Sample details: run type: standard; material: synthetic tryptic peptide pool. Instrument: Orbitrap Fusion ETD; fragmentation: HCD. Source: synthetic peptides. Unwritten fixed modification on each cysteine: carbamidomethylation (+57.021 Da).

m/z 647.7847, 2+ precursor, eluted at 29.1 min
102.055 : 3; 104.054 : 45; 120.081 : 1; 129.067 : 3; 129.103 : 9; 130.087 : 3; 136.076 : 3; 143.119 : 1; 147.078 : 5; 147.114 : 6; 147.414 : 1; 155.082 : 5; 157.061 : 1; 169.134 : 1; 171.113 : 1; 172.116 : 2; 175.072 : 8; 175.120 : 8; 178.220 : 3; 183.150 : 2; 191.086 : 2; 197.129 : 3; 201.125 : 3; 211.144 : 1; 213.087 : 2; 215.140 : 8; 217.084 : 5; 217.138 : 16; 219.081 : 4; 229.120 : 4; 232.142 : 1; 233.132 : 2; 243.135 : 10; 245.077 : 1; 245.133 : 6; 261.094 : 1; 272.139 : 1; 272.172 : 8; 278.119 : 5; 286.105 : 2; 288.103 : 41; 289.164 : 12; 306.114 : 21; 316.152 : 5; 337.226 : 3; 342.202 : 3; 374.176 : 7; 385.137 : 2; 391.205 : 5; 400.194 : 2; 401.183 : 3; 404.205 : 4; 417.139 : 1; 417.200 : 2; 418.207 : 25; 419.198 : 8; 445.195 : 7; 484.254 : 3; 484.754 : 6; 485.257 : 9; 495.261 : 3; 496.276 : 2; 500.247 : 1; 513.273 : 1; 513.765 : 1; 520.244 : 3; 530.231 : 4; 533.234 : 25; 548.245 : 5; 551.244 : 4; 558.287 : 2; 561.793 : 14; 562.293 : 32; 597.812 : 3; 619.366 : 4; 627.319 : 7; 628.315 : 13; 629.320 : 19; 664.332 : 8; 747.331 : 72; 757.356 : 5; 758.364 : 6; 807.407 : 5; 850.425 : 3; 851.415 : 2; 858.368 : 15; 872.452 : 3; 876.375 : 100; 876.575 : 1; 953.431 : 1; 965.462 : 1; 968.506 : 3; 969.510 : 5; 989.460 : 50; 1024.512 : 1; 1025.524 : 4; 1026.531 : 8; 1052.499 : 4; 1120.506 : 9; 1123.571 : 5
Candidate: SSMLEVDDEGGR
Confidence: 0.99
Modified residues: none
Molecular formula: C50H83N15O23S
Mass error: +3.2 ppm
Explained intensity: 66%
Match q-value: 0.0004
Measured neutral mass: 1293.555 Da
Residues the ladder does not order: V6-D7
Peaks accounted for:
175.120  y(1) +R
232.142  y(2) +G
289.164  y(3) +G
418.207  y(4) +E
533.234  y(5) +D
747.331  y(7) +VD
876.375  y(8) +E
989.460  y(9) +L
1120.506  y(10) +M
175.072  b(2) +SS
306.114  b(3) +M
419.198  b(4) +L
548.245  b(5) +E
272.139  y(3)-NH3
400.194  y(4)-H2O
858.368  y(8)-H2O
157.061  b(2)-H2O
288.103  b(3)-H2O
530.231  b(5)-H2O
147.078  a(2)
278.119  a(3)
391.205  a(4)
520.244  a(5)
191.086  int(SM-CO)
201.125  int(EV-CO)
215.140  int(LE-CO)
217.084  int(DE-CO)
217.138  int(ML-CO)
219.081  int(SM)
229.120  int(EV)
243.135  int(LE)
245.077  int(DE)
245.133  int(ML)
342.202  int(LEV)
374.176  int(MLE)
102.055  immonium E
104.054  immonium M